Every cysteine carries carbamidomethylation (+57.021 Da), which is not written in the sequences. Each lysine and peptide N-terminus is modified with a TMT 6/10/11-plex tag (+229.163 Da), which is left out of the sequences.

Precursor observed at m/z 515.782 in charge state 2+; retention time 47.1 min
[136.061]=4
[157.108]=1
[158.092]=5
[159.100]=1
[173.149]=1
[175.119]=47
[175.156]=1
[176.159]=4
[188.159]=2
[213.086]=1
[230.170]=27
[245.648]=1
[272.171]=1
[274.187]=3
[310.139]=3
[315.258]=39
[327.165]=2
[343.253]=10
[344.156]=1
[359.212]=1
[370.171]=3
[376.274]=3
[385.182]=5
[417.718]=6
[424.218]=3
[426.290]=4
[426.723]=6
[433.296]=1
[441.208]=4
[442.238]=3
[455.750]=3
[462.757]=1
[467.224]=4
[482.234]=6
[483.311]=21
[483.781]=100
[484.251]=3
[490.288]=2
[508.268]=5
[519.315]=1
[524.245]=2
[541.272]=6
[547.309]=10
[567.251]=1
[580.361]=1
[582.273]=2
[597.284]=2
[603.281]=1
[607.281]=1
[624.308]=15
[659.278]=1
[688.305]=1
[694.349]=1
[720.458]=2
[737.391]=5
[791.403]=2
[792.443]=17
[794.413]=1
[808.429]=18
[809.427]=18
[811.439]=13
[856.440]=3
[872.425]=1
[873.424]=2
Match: IM(ox)GPPDR
Assignment confidence: highly likely
Theoretical neutral mass: 1029.5480 Da | Cleavages seen: 4 of 6 | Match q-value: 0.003 | From protein: Far upstream element-binding protein 2 (KHSRP, Q92945) | Species: Homo sapiens | Neutral mass: 1029.549 Da | Peptide ends: one end was not made by the enzyme | Order not shown by the fragments: P4-D6
Assigned peaks: 483.781: parent-CH4SO²⁺; 175.119: y1; 315.258: a1; 230.170: intact tag; 483.311: b3-CH4SO; 792.443: b6-CH4SO; 624.308: y6-CH4SO; 547.309: b3; 343.253: b1; 541.272: y5; 158.092: y1-NH3; 467.224: y4-NH3; 426.290: b2-CH4SO; 484.251: y4; 370.171: y3-NH3; 310.139: internal PPD; 856.440: b6; 524.245: y5-NH3; 490.288: b2; 580.361: b4-CH4SO; 157.108: y1-H2O; 688.305: y6; 519.315: a3

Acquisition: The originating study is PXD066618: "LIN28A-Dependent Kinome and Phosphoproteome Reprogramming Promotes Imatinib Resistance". Derived from Homo sapiens. Sample details: material: cells; medium: IMDM with GlutaMAX and 10% fetal bovine serum; extract: pSer/pThr phosphopeptides (Ti4+-IMAC). Protease used: trypsin. The fragmentation method was HCD, and the measurements were made on Q Exactive Plus.